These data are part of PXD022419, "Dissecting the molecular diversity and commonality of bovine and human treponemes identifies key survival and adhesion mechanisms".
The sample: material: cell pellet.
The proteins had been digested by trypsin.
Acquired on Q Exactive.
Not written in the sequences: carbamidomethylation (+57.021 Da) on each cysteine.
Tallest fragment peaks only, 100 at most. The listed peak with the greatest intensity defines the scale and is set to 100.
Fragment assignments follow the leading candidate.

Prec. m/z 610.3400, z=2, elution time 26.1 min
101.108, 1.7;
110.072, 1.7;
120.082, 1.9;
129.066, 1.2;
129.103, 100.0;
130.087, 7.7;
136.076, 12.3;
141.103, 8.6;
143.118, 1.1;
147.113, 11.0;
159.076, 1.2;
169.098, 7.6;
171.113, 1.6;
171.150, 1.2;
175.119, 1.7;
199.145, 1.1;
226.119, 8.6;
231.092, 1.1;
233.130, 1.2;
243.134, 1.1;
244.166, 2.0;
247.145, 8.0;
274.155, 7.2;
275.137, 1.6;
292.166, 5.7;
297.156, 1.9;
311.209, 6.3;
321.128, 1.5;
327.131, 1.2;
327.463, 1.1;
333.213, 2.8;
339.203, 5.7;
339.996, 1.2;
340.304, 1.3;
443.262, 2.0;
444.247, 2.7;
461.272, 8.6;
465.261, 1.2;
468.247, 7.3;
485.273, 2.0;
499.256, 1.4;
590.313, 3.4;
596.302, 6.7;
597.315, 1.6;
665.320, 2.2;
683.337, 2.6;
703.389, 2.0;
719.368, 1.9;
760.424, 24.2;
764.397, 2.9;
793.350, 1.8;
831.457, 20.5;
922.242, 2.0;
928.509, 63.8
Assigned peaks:
147.11: y1
333.21: y3
461.27: y4
590.31: y5
760.42: y7
831.46: y8
928.51: y9
292.17: b2
129.10: y1-18
130.09: y1-17
443.26: y4-18
444.25: y4-17
274.16: b2-18
275.14: b2-17
101.11: a1
129.07: internal-AG
141.10: internal-PA-28
143.12: internal-GL-28
169.10: internal-PA
171.11: internal-GL
226.12: internal-PAG
243.13: internal-LE
339.20: internal-PAGL
468.25: internal-PAGLE
596.30: internal-PAGLEQ
136.08: imm(Y)
Potential peptides:
1. KYPAGLEQSVK (confidence 0.99)
Elemental formula: C55H90N14O17
Error: +3.8 ppm
Matched intensity: 85%
Backbone bonds with an ion: 7 of 10
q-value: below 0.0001
From protein: Pyruvate, phosphate dikinase (HMPREF9195_01459, A0AA87NQM2)
Precursor neutral mass: 1218.665 Da